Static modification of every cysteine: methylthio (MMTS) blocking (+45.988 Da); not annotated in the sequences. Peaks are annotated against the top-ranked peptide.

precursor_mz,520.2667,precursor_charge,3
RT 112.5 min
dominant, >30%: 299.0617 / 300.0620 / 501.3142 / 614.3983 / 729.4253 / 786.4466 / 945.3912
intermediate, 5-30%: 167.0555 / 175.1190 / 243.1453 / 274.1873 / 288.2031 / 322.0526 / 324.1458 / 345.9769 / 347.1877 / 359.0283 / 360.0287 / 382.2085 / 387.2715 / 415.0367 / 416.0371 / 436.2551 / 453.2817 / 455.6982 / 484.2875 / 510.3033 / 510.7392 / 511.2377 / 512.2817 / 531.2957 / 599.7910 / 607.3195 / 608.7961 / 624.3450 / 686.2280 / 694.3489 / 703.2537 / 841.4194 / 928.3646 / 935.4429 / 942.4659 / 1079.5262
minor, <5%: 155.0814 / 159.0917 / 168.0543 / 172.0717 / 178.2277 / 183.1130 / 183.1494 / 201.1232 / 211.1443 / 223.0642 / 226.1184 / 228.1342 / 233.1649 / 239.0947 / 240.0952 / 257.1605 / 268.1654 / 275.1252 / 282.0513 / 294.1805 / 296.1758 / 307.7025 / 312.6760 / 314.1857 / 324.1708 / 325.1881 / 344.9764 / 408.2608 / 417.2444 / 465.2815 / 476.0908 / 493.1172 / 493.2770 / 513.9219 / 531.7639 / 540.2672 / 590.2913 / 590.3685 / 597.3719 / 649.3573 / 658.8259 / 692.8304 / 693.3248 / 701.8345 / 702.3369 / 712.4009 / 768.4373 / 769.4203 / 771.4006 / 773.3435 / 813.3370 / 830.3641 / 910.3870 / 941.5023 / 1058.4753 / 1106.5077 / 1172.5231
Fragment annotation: 175.1190 = y1; 274.1873 = y2; 387.2715 = y3; 501.3142 = y4; 614.3983 = y5; 307.7025 = y5^2+; 729.4253 = y6; 786.4466 = y7; 935.4429 = y8; 1106.5077 = y10; 658.8259 = y12^2+; 243.1453 = b2; 453.2817 = b4; 510.3033 = b5; 624.3450 = b6; 312.6760 = b6^2+; 773.3435 = b7; 830.3641 = b8; 945.3912 = b9; 1058.4753 = b10; 1172.5231 = b11; 257.1605 = y2-NH3; 484.2875 = y4-NH3; 597.3719 = y5-NH3; 712.4009 = y6-NH3; 768.4373 = y7-H2O; 769.4203 = y7-NH3; 226.1184 = b2-NH3; 436.2551 = b4-NH3; 493.2770 = b5-NH3; 607.3195 = b6-NH3; 813.3370 = b8-NH3; 928.3646 = b9-NH3; 172.0717 = int. GN; 183.1494 = int. PL-CO; 211.1443 = int. PL; 228.1342 = int. IN; 268.1654 = int. PLG; 322.0526 = int. CGD; 325.1881 = int. NPL; 382.2085 = int. NPLG
Proposed sequence: KNPLGNCGDINLVR
Confidence in the match: 99%
Monoisotopic mass: 1557.7756 Da; Precursor mass error: +1.7 ppm; Share of listed intensity explained: 56%; Backbone bonds with an ion: 11 of 13; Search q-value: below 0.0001; Source protein: Probable helicase senataxin (Setx, A2AKX3); Location: 2008-2021; Order taken from the database: K1-N2, P3-L4

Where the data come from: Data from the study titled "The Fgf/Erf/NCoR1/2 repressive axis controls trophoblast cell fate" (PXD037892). The sample originates from Mus musculus. Conditions of this sample: strain: TSGFP trophoblast stem cell line; material: trophoblast stem cells; genotype: Tbl1x-3xFlag overexpression; treatment: PD0325901; dose: 3 µM; extract: anti-FLAG co-immunoprecipitation of nuclear extract, on-bead digest; method: Orbitrap Fusion Lumos. Protease used: trypsin. Precursors were fragmented using HCD.